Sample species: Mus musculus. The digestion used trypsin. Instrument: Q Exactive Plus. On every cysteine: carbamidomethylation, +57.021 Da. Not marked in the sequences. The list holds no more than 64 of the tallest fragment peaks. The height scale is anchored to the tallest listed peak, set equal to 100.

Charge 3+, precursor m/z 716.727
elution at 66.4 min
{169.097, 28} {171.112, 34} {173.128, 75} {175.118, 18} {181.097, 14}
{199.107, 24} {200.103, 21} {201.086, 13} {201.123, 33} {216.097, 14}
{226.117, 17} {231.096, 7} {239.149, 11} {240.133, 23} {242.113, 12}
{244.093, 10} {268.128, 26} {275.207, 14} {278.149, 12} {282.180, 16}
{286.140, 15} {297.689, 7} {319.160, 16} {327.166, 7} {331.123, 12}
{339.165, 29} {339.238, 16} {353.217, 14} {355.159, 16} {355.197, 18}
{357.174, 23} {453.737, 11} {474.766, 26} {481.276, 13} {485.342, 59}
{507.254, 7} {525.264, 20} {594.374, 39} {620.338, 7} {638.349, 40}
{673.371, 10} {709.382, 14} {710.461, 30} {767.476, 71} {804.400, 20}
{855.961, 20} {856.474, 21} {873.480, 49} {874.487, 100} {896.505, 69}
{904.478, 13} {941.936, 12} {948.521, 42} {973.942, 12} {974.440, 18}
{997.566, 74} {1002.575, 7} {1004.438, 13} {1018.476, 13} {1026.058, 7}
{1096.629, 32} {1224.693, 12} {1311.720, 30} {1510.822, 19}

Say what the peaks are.
| m/z | ion |
|---|---|
| 275.207 | y2 |
| 485.342 | y4 |
| 710.461 | y7 |
| 767.476 | y8 |
| 997.566 | y10 |
| 1096.629 | y11 |
| 1224.693 | y12 |
| 1311.720 | y13 |
| 1510.822 | y15 |
| 1026.058 | y21 2+ |
| 199.107 | b2 |
| 286.140 | b3 |
| 357.174 | b4 |
| 525.264 | b6 |
| 638.349 | b7 |
| 709.382 | b8 |
| 181.097 | b2-H2O |
| 268.128 | b3-H2O |
| 339.165 | b4-H2O |
| 507.254 | b6-H2O |
| 620.338 | b7-H2O |
| 171.112 | a2 |
| 169.097 | internal AP |
| 173.128 | internal VT-CO |
| 200.103 | internal AQ |
| 201.123 | internal VT |
| 216.097 | internal QS |
| 226.117 | internal PGA |
| 231.096 | internal TE |
| 240.133 | internal APA |
| 282.180 | internal PAI |
| 327.166 | internal SAPA |
| 339.238 | internal PIK |
| 353.217 | internal APAI |
| 481.276 | internal PAIAQ |

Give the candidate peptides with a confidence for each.
PTSAPAIAQSQVTEGPGAPIKK (prob. 99%)